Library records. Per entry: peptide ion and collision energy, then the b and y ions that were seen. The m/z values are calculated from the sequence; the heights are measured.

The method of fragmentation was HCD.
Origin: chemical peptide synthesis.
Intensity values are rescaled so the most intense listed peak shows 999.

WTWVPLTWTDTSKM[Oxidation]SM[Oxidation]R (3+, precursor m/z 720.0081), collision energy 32
175.1190	80	y(1)
205.0968	4	y(3)^2
288.1343	323	b(2)
386.1780	9	y(6)^2
409.1864	27	y(3)
436.7019	13	y(7)^2
474.2136	106	b(3)
494.2153	8	y(8)^2
544.7392	23	y(9)^2
556.2218	25	y(4)
573.2820	31	b(4)
637.7788	57	y(10)^2
684.3168	28	y(5)
688.3027	253	y(11)^2
744.8447	66	y(12)^2
771.3488	43	y(6)
793.3711	999	y(13)^2
801.9012	13	b(13)^2
842.9053	152	y(14)^2
872.3964	62	y(7)
935.9449	50	y(15)^2
986.4688	25	y(16)^2
987.4234	63	y(8)
1088.4711	102	y(9)
1274.5504	67	y(10)
1375.5980	39	y(11)
1488.6821	9	y(12)
1585.7349	40	y(13)

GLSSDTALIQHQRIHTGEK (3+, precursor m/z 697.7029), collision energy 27
147.1128	41	y(1)
171.1128	118	b(2)
258.1448	61	b(3)
434.2245	31	y(4)
553.2967	39	y(9)^2
617.3260	67	y(10)^2
673.8680	116	y(11)^2
730.4100	191	y(12)^2
745.3727	28	b(8)
765.9286	175	y(13)^2
816.4525	320	y(14)^2
873.9659	337	y(15)^2
908.4766	72	b(17)^2
917.4819	367	y(16)^2
960.9979	999	y(17)^2

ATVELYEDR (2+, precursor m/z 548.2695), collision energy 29
173.0921	215	b(2)
175.1190	107	y(1)
272.1605	38	b(3)
290.1459	115	y(2)
291.6295	13	y(4)^2
348.1716	23	y(5)^2
401.2031	122	b(4)
412.6929	4	y(6)^2
419.1885	160	y(3)
462.2271	63	y(7)^2
512.7509	11	y(8)^2
514.2871	22	b(5)
582.2518	671	y(4)
695.3359	794	y(5)
824.3785	999	y(6)
923.4469	508	y(7)
1024.4945	25	y(8)

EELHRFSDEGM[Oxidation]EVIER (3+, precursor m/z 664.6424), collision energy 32
175.1190	667	y(1)
259.0925	660	b(2)
304.1616	354	y(2)
396.6996	129	y(6)^2
417.2456	882	y(3)
425.2104	90	y(7)^2
450.2221	80	b(7)^2
507.7356	445	b(8)^2
516.3140	674	y(4)
572.2569	195	b(9)^2
600.7676	212	b(10)^2
645.3566	999	y(5)
738.8066	143	b(12)^2
742.3459	466	y(12)^2
792.3920	151	y(6)
810.8754	585	y(13)^2
849.4135	308	y(7)
867.4174	552	y(14)^2
978.4561	189	y(8)
1014.4639	200	b(8)

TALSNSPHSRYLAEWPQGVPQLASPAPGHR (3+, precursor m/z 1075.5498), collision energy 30
173.0921	39	b(2)
175.1190	34	y(1)
466.2521	112	y(4)
565.8069	164	y(11)^2
607.7993	33	b(11)^2
634.3420	148	y(6)
664.3413	26	b(12)^2
699.8599	72	b(13)^2
721.3740	144	y(7)
756.4075	125	y(15)^2
764.3812	297	b(14)^2
792.4111	168	y(8)
849.4471	37	y(16)^2
857.4208	126	b(15)^2
905.4952	109	y(9)
998.4872	89	b(18)^2
1048.0214	73	b(19)^2
1130.6066	999	y(11)
1229.6749	27	y(12)
1286.6964	112	y(13)
1327.6753	29	b(12)
1398.7124	37	b(13)
1511.8077	126	y(15)
1527.7550	134	b(14)
1713.8344	75	b(15)

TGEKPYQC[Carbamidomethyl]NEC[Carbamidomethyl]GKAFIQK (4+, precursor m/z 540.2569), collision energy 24
147.1128	50	y(1)
159.0764	179	b(2)
275.1714	16	y(2)
288.1190	33	b(3)
338.6687	32	b(6)^2
388.2554	20	y(3)
402.6980	126	b(7)^2
416.2140	12	b(4)
452.2129	47	y(11)^3
476.2577	64	y(8)^2
482.7133	34	b(8)^2
494.8991	29	y(12)^3
513.2667	22	b(5)
581.6045	58	y(14)^3
597.8004	161	y(10)^2
604.2560	11	b(10)^2
606.3610	39	y(5)
624.3028	157	y(15)^3
667.3170	422	y(16)^3
676.3301	80	b(6)
677.8157	507	y(11)^2
686.3242	999	y(17)^3
741.8450	62	y(12)^2
791.4774	14	y(7)
804.3887	49	b(7)
812.3481	10	b(14)^2
823.3767	10	y(13)^2
871.9031	155	y(14)^2
885.8823	19	b(15)^2
942.4244	16	b(16)^2

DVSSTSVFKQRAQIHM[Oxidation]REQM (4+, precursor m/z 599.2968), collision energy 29
150.0583	36	y(1)
215.1026	136	b(2)
302.1347	15	b(3)
424.1811	7	y(6)^2
562.2971	15	b(15)^3
573.6241	12	y(13)^3
580.2710	26	y(9)^2
606.6469	12	y(14)^3
635.6576	35	y(15)^3
658.3215	8	y(10)^2
663.3425	18	b(17)^3
669.3401	80	y(16)^3
698.3508	131	y(17)^3
706.3568	210	b(18)^3
722.3508	54	y(11)^2
727.3615	999	y(18)^3
749.0429	14	b(19)^3
786.3983	23	y(12)^2
823.3832	12	b(8)
859.9325	52	y(13)^2
909.4667	9	y(14)^2
952.9827	13	y(15)^2
1003.5066	9	y(16)^2

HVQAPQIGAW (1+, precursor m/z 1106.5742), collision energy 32
205.0972	39	y(1)
237.1346	313	b(2)
276.1343	85	y(2)
365.1932	347	b(3)
436.2303	999	b(4)
446.2398	215	y(4)
533.2831	71	b(5)
661.3416	380	b(6)
671.3511	767	y(6)
742.3882	173	y(7)
774.4257	315	b(7)
831.4471	139	b(8)
870.4468	72	y(8)
902.4843	201	b(9)

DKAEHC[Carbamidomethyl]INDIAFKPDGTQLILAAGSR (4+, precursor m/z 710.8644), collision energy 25
175.1190	19	y(1)
231.1270	14	y(5)^2
244.1292	11	b(2)
262.1510	12	y(2)
287.6690	75	y(6)^2
319.1725	209	y(3)
344.2110	33	y(7)^2
371.1529	13	b(6)^2
390.2096	338	y(4)
427.6949	15	b(7)^2
461.2467	730	y(5)
464.7823	7	y(9)^2
484.7164	34	b(8)^2
542.2299	159	b(9)^2
574.3307	999	y(6)
581.2678	20	b(5)
598.7719	147	b(10)^2
634.2904	108	b(11)^2
638.3001	29	b(17)^3
649.8568	8	y(13)^2
680.9863	314	b(18)^3
687.4148	322	y(7)
707.8246	49	b(12)^2
718.6810	341	b(19)^3
756.3757	170	b(20)^3
771.8721	17	b(13)^2
787.4385	42	y(15)^2
794.0704	59	b(21)^3
800.4988	104	y(8)
817.7494	24	b(22)^3
820.3985	10	b(14)^2
822.9570	122	y(16)^2
841.4285	13	b(23)^3
854.3825	11	b(7)
866.4429	19	y(24)^3
877.9120	19	b(15)^2
879.4991	19	y(17)^2
937.0125	18	y(18)^2
956.9465	57	b(17)^2
968.4254	11	b(8)
994.0340	31	y(19)^2
1020.9758	460	b(18)^2
1077.5178	528	b(19)^2
1083.4524	109	b(9)
1134.0599	192	b(20)^2
1190.6019	8	b(21)^2
1196.5365	22	b(10)
1267.5736	15	b(11)
1298.7063	16	y(13)
1414.6420	25	b(12)
1542.7369	10	b(13)